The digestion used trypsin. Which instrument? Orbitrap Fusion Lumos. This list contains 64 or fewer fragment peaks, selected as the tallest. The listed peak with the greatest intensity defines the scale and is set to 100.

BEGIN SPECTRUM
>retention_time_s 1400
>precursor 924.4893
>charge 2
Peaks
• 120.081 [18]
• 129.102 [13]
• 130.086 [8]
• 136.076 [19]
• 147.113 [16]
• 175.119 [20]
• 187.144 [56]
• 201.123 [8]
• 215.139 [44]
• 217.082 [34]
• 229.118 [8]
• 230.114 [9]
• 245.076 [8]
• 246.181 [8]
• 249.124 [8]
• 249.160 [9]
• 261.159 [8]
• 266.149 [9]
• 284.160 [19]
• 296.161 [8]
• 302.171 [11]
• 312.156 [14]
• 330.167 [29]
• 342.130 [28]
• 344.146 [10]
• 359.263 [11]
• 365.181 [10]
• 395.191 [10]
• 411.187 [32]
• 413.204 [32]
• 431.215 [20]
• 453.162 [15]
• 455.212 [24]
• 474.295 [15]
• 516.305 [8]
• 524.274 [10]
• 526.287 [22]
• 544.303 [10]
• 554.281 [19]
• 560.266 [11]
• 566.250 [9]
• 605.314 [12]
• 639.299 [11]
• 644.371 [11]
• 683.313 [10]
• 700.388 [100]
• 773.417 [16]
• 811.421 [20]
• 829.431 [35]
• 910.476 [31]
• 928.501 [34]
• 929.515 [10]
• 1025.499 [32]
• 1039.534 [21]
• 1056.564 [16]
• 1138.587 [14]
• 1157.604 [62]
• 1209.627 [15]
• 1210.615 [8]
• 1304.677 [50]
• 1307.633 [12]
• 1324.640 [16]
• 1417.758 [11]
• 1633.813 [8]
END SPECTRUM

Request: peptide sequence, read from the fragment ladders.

The precursor is at m/z 924.4893, its charge is 2+, and its neutral mass is 1846.964 Da.

We read the y series from the C-terminus, starting from water plus a proton (19.018):
y1 147.113: +128.095 = K
y2 246.181: +99.068 = V
y3 359.263: +113.082 = L/I
y4 474.295: +115.032 = D
y6 700.388: +226.093 = a gap, perhaps E + P
y7 829.431: +129.043 = E
y8 928.501: +99.070 = V
y9 1056.564: +128.063 = Q
y10 1157.604: +101.040 = T
y11 1304.677: +147.073 = F
y12 1417.758: +113.081 = L/I
The last y ion falls 430.21 short of MH+, which corresponds to a gap, left open

b-ion ladder, read starting at the N-terminus, from a single proton (1.007):
b2 215.139: +214.132 = a gap, perhaps L/I + T
b3 302.171: +87.032 = S
b4 431.215: +129.044 = E
b5 544.303: +113.088 = L/I

So far the sequence reads [gap 214.132]SELFTQVE[gap 226.093]DLVK, with masses in place of the unread parts. Read L as L or I.

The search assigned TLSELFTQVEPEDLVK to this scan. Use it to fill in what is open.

The gap of 214.132 is TL, calculated 214.132.
The gap of 226.093 is PE, calculated 226.095.
Peptide mass: 1846.956 Da (calculated).

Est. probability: 0.99
Marked peaks: 700.388 [y6]; 1157.604 [y10]; 187.144 [a2]; 1304.677 [y11]; 215.139 [b2]; 829.431 [y7]; 217.082 [internal SE]; 928.501 [y8]; 413.204 [b4-H2O]; 330.167 [internal LSE]; 342.130 [internal PED]; 455.212 [internal VEPE]; 526.287 [b5-H2O]; 1039.534 [y9-NH3]; 431.215 [b4]; 811.421 [y7-H2O]; 284.160 [b3-H2O]; 554.281 [internal PEDLV]; 120.081 [F immonium]; 147.113 [y1]; 1056.564 [y9]; 474.295 [y4]; 312.156 [internal LSE-H2O]; 129.102 [y1-H2O]; 302.171 [b3]; 359.263 [y3]; 1417.758 [y12]; 544.303 [b5]; 230.114 [internal TQ]; 130.086 [y1-NH3]; 229.118 [internal VE]; 245.076 [internal ED]; 261.159 [internal LF]; 516.305 [a5]; 249.124 [internal FT]; 201.123 [internal LS]; 246.181 [y2]